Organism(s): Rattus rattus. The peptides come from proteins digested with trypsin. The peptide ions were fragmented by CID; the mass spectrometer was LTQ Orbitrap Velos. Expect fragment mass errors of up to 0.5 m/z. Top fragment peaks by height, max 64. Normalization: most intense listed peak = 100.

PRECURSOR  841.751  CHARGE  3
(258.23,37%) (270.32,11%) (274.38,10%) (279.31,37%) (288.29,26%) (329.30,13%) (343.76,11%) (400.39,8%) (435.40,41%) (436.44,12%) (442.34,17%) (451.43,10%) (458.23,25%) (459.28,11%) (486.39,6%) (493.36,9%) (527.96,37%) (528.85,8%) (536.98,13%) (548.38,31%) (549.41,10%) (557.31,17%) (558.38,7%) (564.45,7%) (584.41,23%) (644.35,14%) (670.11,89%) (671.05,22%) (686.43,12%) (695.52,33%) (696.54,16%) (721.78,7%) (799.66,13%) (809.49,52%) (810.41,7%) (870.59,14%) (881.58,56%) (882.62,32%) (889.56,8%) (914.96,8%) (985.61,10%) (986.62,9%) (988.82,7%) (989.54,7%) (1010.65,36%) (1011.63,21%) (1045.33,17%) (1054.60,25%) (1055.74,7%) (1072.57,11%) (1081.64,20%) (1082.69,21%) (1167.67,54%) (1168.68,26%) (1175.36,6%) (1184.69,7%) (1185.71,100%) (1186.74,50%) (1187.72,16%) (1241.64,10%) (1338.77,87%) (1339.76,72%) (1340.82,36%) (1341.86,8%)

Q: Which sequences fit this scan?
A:
  [+304.2054]-HDELADSLPC[+57.0215]AEGEFIFLR (prob. 99%)

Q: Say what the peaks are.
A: y2 at 288.29; y3 at 435.40; y4 at 548.38; y5 at 695.52; y7 at 881.58; y8 at 1010.65; y9 at 1081.64; y10 at 1241.64; y11 at 1338.77; y11^2 at 670.11; b1 at 442.34; b2 at 557.31; b2^2 at 279.31; b3 at 686.43; b3^2 at 343.76; b4 at 799.66; b4^2 at 400.39; b5 at 870.59; b6 at 985.61; b6^2 at 493.36; b7 at 1072.57; b7^2 at 536.98; b8 at 1185.71; b10^2 at 721.78; b14^2 at 914.96; b15^2 at 988.82; b16^2 at 1045.33; b18^2 at 1175.36; y2-H2O at 270.32; b7-H2O at 1054.60; b8-H2O at 1167.67; y3 iso1 at 436.44; y4 iso1 at 549.41; b2 iso1 at 558.38; y5 iso1 at 696.54; y7 iso1 at 882.62; y8 iso1 at 1011.63; b7-H2O iso1 at 1055.74; b8-H2O iso1 at 1168.68; b8 iso1 at 1186.74; y11 iso1 at 1339.76

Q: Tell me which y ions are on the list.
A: y2, y3, y4, y5, y7, y8, y9, y10 and y11.

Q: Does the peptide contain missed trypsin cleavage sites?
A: Missed cleavages: none.

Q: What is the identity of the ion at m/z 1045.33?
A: m/z 1045.33 corresponds to b16^2, i.e. the first 16 residues (HDELADSLPCAEGEFI), charge 2+.

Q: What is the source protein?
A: 5'-3' exoribonuclease (Xrn2, A6K799, Rattus norvegicus), residues 287 to 305.